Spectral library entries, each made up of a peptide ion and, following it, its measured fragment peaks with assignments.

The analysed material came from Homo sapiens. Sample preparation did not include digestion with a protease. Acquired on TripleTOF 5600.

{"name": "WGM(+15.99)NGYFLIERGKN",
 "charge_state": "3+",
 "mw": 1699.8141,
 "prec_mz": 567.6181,
 "mz": [120.080, 130.064, 136.074, 159.090, 170.059, 257.196, 545.175, 561.931, 561.940, 584.353, 584.361, 603.311, 603.318, 603.330, 699.367, 699.384, 708.248, 716.396, 716.406, 716.414, 716.431, 829.481, 829.492, 829.503, 844.492, 941.532, 976.541, 976.550, 976.570, 976.585, 1171.585, 1310.687, 1457.707, 1514.724, 1514.741, 1514.761, 1537.847, 1683.596, 1700.768, 1700.814],
 "ab": [2905, 956, 1732, 2190, 1060, 1016, 963, 2123, 1705, 770, 779, 867, 1686, 1049, 705, 1128, 833, 1032, 1804, 1993, 1152, 1215, 1653, 1544, 752, 949, 1202, 702, 987, 771, 717, 705, 910, 1219, 1169, 1672, 748, 847, 947, 10000],
 "label": ["imm F", "", "imm Y", "imm W", "", "", "b5-NH3", "", "parent-NH3³⁺", "", "", "", "y5", "", "", "y6-NH3", "b6-NH3", "", "y6", "", "", "", "y7", "", "", "", "", "y8", "", "", "", "y11", "y12", "", "y13", "", "", "", "", "parent"]}
Reliability: firm, 99%

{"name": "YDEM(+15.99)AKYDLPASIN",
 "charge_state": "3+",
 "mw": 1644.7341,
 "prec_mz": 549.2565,
 "mz": [133.060, 136.075, 136.081, 169.096, 238.121, 238.128, 246.144, 256.126, 279.096, 692.297, 1032.393, 1032.405, 1104.504, 1145.449, 1145.462, 1145.473, 1145.492, 1145.505, 1145.518, 1242.546, 1313.572, 1313.605, 1382.552, 1382.586, 1382.596, 1382.606, 1382.617, 1382.626, 1400.571, 1400.606, 1400.622, 1400.632, 1495.673, 1495.689, 1495.711, 1513.677, 1513.705, 1513.739, 1644.737, 1644.909],
 "ab": [10000, 2450, 1039, 1047, 3320, 1492, 1061, 1610, 1178, 1348, 1616, 2036, 920, 1553, 1824, 4302, 6387, 2751, 1951, 1130, 2887, 1153, 1390, 1048, 5786, 1808, 3354, 1048, 1611, 4629, 2032, 2397, 2891, 1953, 1517, 1593, 1236, 959, 1345, 970],
 "label": ["y1", "imm Y", "", "int(PA)", "int(PAS-H2O)", "", "y2", "int(PAS)", "b2", "b12-NH3²⁺", "b8", "", "", "", "", "b9", "", "", "", "b10", "b11", "", "", "", "b12-H2O", "", "", "", "", "b12", "", "", "b13-H2O", "", "", "b13", "", "", "", ""]}
Reliability: firm, 99%